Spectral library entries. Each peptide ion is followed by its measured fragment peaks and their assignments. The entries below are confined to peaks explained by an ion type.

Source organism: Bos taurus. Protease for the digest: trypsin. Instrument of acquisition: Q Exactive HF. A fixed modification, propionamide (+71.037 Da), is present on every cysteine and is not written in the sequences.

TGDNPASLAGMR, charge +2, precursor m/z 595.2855
86.097 36 immonium L/I
87.055 4 immonium N
104.053 5 immonium M
131.082 8 a2
141.102 6 int. PA-28
159.076 18 b2
169.097 5 int. PA
175.119 13 y1
202.081 5 int. DN-28
230.077 6 int. DN
256.094 7 b3-18
256.130 6 int. PAS
274.103 18 b3
287.099 6 int. GDN
360.148 4 a4
363.180 20 y3
371.117 10 b4-17
388.145 17 b4
401.715 27 y8(2+)
434.217 30 y4
468.170 10 b5-17
539.210 7 b6-17
547.301 24 y5
634.333 43 y6
705.372 31 y7
802.422 100 y8
916.460 8 y9
Reliability: 0.99

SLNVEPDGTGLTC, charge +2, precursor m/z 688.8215
173.128 31 a2
193.065 100 y1
201.123 19 b2
294.111 86 y2
315.165 57 b3
386.239 20 a4
414.231 23 b4
541.260 16 int. PDGTGL
816.356 18 y8-18
834.361 39 y8
Reliability: 0.99